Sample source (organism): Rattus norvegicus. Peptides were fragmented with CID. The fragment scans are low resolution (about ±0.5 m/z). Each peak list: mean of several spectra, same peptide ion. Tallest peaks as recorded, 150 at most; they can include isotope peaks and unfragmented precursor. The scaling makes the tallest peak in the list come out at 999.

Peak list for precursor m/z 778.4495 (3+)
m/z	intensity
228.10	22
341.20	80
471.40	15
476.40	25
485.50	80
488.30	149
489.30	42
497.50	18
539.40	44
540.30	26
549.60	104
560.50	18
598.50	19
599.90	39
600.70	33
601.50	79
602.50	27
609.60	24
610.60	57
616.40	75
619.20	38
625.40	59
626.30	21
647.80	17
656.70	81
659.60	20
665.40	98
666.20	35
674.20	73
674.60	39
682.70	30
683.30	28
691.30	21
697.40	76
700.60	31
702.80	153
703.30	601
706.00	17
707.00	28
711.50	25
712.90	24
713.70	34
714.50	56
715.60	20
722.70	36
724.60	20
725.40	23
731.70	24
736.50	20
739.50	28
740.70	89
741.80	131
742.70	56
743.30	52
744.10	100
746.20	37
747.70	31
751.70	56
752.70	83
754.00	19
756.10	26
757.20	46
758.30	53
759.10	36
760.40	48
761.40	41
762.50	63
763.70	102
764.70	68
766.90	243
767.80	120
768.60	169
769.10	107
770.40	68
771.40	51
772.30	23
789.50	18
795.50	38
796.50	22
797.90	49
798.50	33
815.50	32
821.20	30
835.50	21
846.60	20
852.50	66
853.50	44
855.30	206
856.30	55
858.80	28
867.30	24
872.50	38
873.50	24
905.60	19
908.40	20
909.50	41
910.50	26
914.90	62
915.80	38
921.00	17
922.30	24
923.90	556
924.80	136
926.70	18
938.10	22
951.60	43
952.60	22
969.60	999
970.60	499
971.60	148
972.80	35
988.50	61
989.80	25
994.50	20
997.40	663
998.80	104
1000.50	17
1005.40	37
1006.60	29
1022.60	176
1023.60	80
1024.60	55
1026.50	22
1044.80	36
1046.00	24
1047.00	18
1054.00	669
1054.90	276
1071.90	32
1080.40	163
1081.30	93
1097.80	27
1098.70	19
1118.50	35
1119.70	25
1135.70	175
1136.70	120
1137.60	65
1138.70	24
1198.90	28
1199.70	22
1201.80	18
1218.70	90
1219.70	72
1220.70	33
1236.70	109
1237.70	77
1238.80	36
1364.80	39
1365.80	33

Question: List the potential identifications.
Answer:
  NILFHNLGLLTKPGTLLPTDR [99%]

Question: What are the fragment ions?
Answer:
y6 714.50
y7 815.50
y8 872.50
y9 969.60
y9²⁺ 485.50
y10²⁺ 549.60
y11²⁺ 599.90
y12²⁺ 656.70
y14²⁺ 741.80
y16²⁺ 855.30
y18²⁺ 997.40
y18³⁺ 665.40
y19²⁺ 1054.00
y19³⁺ 702.80
y20³⁺ 740.70
b2 228.10
b3 341.20
b5 625.40
b6 739.50
b7 852.50
b8 909.50
b10 1135.70
b11 1236.70
b12 1364.80
b20²⁺ 1080.40
y9-H2O 951.60
b7-NH3 835.50
b11-H2O 1218.70
y4 or b4 488.30
y17²⁺ or b17²⁺ 923.90
b9 or b19²⁺ 1022.60
b5 M+1 626.30
y6 M+1 715.60
b7 M+1 853.50
y8 M+1 873.50
b8 M+1 910.50
y9 M+1 970.60
b10 M+1 1136.70
b11 M+1 1237.70
b12 M+1 1365.80

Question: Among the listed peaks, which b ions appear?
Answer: b2, b3, b5, b6, b7, b8, b10, b11, b12 and b20.

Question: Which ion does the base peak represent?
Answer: m/z 969.60 = y9; the last 9 residues (PGTLLPTDR), charge 1+.